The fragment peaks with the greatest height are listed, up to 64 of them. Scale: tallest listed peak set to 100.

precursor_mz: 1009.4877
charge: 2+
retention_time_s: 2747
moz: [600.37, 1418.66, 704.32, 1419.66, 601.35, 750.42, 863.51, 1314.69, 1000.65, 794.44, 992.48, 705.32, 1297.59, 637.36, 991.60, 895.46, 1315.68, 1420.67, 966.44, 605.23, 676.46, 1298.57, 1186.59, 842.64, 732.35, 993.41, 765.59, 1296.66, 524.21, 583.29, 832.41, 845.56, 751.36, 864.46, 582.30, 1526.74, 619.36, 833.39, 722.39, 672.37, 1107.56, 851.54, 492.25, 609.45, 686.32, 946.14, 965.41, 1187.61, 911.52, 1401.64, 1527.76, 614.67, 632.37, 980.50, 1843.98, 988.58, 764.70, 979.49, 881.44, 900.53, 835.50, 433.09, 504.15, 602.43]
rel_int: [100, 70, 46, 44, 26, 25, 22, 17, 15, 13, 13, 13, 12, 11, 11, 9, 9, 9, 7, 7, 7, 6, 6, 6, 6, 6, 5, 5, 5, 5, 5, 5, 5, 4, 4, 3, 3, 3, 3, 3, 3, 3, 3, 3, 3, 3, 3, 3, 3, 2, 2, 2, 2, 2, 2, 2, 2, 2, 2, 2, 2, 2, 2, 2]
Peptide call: YTARPDQPWMGDPSQLR, fairly high, 90%
Mods: none
Chemical formula: C88H132N26O27S
Error: +6.6 ppm
Matched intensity: 65%
Cleavages seen: 5 of 16
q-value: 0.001
Identified fragments: y5 600.37 | y10 1186.59 | y11 1314.69 | y13 1526.74 | b4 492.25 | b6 704.32 | b7 832.41 | b12 1418.66 | b16 1843.98 | y5-H2O 582.30 | y5-NH3 583.29 | y11-H2O 1296.66 | y11-NH3 1297.59 | b6-H2O 686.32 | b8-H2O 911.52 | b12-NH3 1401.64 | a6 676.46 | prec-H2O 2+ 1000.65 | y5 M+1 601.35 | b6 M+1 705.32 | y10 M+1 1187.61 | y11-NH3 M+1 1298.57 | y11 M+1 1315.68 | b12 M+1 1419.66 | y13 M+1 1527.76

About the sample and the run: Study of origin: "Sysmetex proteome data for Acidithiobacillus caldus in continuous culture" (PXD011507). The sample derives from Acidithiobacillus caldus. Conditions of this sample: strain: DSM 8584; genome: GCF_000175575.2; setting: axenic continuous culture, 38 °C; medium: Mackintosh basal salt medium with 5 mM potassium tetrathionate, pH 2.0. Digestion was done with trypsin. Instrument and fragmentation method: LTQ Orbitrap Elite, CID. Low-resolution MS/MS; allow 0.5 m/z on fragment masses.